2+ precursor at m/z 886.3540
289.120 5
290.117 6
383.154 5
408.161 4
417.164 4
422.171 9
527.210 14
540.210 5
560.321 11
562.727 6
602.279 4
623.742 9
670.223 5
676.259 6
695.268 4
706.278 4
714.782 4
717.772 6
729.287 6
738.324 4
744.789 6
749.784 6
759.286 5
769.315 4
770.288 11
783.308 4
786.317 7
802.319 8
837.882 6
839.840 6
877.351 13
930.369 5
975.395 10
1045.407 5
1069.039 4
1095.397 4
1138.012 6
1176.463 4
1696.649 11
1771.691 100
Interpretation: GGSGGSHGGGSGFGGESGGSYG
Conf.: 0.60
Lower-ranked matches: something else (confidence 0.40)
Fragment matches: 383.154 = y4, 527.210 = y6, 770.288 = y9, 540.210 = b7, 695.268 = b18^2, 1696.649 = b21, 676.259 = y16-H2O^2, 714.782 = b19-H2O^2

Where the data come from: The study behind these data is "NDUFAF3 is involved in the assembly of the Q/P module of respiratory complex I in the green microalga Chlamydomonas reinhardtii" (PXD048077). Source species: Chlamydomonas reinhardtii. The study asks how mitochondrial complex I, including the ferredoxin bridge and carbonic anhydrase domain, is assembled in Chlamydomonas reinhardtii, focusing on the assembly factor NDUFAF3. Mitochondria from a strain with C-terminally 3xFLAG-tagged NDUFAF3 were used for anti-FLAG immunoprecipitations, compared with wild-type mitochondria. Protein G immunoprecipitations with or without TYKY antibodies were also run, and interacting proteins were identified by mass spectrometry. The sample: material: purified mitochondria; extract: immunoprecipitation eluate. enzyme=trypsin. What were the spectra measured on? Q Exactive.